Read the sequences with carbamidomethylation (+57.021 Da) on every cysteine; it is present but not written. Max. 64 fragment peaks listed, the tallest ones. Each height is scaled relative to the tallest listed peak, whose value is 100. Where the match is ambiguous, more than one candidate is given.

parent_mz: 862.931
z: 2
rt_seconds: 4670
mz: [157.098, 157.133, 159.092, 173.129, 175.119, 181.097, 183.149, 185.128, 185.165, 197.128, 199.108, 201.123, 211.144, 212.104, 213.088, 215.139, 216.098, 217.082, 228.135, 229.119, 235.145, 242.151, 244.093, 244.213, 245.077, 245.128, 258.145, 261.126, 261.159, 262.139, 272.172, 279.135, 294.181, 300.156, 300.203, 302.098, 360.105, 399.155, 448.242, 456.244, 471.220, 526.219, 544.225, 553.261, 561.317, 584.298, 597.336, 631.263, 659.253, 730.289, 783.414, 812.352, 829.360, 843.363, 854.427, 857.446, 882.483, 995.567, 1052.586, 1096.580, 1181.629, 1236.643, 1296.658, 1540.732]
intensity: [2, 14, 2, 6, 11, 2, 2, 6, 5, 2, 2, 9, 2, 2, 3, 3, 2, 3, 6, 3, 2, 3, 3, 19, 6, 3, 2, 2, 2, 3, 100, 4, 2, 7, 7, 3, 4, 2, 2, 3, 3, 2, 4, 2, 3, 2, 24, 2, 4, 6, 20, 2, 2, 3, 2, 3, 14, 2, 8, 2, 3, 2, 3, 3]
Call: AIDEDEGLVWPLDPR 99%
Elemental formula: C77H117N19O26
Calculated monoisotopic mass: 1723.8417 Da
Bond coverage: 11 of 14
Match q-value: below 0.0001
Source protein: Actin, putative (EHI_131230, C4LXI9)
Protein's organism: Entamoeba histolytica
Observed mass: 1723.847 Da
Order not shown by the fragments: A1-I2, P11-D13
Assigned peaks: 175.119 = y1 +R, 272.172 = y2 +P, 597.336 = y5 +PLD, 783.414 = y6 +W, 882.483 = y7 +V, 995.567 = y8 +L, 1052.586 = y9 +G, 1181.629 = y10 +E, 1296.658 = y11 +D, 1540.732 = y13 +DE, 185.128 = b2 +AI, 300.156 = b3 +D, 544.225 = b5 +ED, 730.289 = b7 +EG, 526.219 = b5-H2O, 157.133 = a2, 183.149 = internal PL-CO, 201.123 = internal ID-CO, 211.144 = internal PL, 213.088 = internal DP, 217.082 = internal DE-CO, 229.119 = internal ID, 245.077 = internal DE, 302.098 = internal DEG, 360.105 = internal DED, 159.092 = W immonium

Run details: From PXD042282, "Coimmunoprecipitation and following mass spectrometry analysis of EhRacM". The analysed material came from Entamoeba histolytica HM-1:IMSS. Experimental condition: strain: HM-1:IMSS; material: trophozoites; genotype: HA-EhRacM overexpression; treatment: DSP crosslinking; medium: BIS medium; extract: anti-HA co-immunoprecipitation eluate. Digestion enzyme: trypsin. Instrument for these spectra: Orbitrap Fusion Lumos.